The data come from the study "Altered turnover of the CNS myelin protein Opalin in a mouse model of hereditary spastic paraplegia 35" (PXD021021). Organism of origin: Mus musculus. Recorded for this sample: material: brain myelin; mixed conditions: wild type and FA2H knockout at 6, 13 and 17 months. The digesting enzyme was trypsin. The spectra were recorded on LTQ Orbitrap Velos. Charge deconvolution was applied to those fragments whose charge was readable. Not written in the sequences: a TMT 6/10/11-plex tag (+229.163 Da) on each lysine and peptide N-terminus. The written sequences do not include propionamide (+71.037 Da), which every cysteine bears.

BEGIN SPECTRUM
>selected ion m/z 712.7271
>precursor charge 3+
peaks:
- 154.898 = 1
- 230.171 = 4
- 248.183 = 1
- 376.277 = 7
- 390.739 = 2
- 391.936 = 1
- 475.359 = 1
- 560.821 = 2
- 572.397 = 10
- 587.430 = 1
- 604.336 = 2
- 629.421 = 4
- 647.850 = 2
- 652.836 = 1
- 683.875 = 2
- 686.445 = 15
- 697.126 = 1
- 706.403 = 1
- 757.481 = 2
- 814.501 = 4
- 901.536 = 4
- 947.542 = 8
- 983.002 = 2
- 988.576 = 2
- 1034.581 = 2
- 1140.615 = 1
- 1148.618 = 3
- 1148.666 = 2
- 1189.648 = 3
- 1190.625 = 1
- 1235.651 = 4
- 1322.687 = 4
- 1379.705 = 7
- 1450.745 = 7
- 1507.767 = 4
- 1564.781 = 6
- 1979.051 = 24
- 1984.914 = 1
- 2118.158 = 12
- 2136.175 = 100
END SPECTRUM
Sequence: KMNDSNSSGAGGPVK
Est. probability: 99%
Mods: only the fixed ones | Formula: C81[13C]12H157N22[15N]3O29S | Calculated mass: 2135.1613 Da | Precursor error: -0.9 ppm | Matched intensity: 77% | Bonds covered: 12 of 14 | Species: Mus musculus | Precursor neutral mass: 2135.159 Da
Identified fragments: 376.277 (y1 +K) | 572.397 (y3 +PV) | 629.421 (y4 +G) | 686.445 (y5 +G) | 757.481 (y6 +A) | 814.501 (y7 +G) | 901.536 (y8 +S) | 988.576 (y9 +S) | 1189.648 (y11 +SN) | 652.836 (y12++ +D) | 587.430 (b1 +K) | 947.542 (b4 +MND) | 1034.581 (b5 +S) | 1148.618 (b6 +N) | 1235.651 (b7 +S) | 1322.687 (b8 +S) | 1379.705 (b9 +G) | 1450.745 (b10 +A) | 1507.767 (b11 +G) | 1564.781 (b12 +G) | 2136.175 (parent) | 230.171 (intact tag)